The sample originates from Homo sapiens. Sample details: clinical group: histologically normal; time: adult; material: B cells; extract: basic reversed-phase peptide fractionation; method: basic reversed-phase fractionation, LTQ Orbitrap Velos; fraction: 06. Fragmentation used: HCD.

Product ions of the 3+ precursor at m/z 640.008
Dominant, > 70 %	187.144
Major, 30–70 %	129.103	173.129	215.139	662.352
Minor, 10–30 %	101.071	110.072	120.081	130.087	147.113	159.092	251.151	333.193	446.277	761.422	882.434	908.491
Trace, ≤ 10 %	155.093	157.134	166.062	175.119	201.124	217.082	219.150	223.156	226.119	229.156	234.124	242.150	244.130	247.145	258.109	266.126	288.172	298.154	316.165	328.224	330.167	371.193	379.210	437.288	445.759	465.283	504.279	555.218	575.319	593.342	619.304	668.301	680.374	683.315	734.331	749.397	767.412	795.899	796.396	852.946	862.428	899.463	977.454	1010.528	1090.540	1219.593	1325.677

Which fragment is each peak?
y_1: 147.113
y_2: 333.193
y_3: 446.277
y_4: 575.319
y_5: 662.352
y_6: 761.422
y_7: 908.491
y_11: 1325.677
y_13++: 795.899
b_2: 215.139
b_3: 328.224
b_4: 465.283
b_5: 593.342
b_6: 680.374
b_7: 767.412
b_8: 882.434
b_9: 1010.528
y_1-H2O: 129.103
y_1-NH3: 130.087
y_2-NH3: 316.165
b_5-H2O++: 288.172
b_7-H2O: 749.397
a_2: 187.144
a_4: 437.288
int SE: 217.082
int FV-CO: 219.150
int LH-CO: 223.156
int DK: 244.130
int FV: 247.145
int LH: 251.151
int HQ: 266.126
int SEL: 330.167
int LHQ: 379.210
imm(Q): 101.071
imm(H): 110.072
imm(F): 120.081
imm(W): 159.092

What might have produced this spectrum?
TLLHQSSDKFVSELWK
Confidence: 99%
Also possible: none close